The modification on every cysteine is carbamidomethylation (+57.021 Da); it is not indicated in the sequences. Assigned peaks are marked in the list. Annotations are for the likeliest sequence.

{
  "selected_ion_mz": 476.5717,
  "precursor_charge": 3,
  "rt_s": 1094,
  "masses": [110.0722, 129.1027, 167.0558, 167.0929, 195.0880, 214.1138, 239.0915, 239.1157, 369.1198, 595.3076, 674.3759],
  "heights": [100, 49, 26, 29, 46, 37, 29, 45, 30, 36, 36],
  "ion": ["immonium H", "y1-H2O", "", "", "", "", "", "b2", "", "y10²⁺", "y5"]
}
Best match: THLDDATAHYRK 60% / other 40%
Measured neutral mass: 1426.693 Da

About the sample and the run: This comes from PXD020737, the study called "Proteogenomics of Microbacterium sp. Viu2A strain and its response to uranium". Source organism: Microbacterium sp. Conditions of this sample: strain: Viu2A. The digesting enzyme was trypsin. Acquired on Q Exactive HF.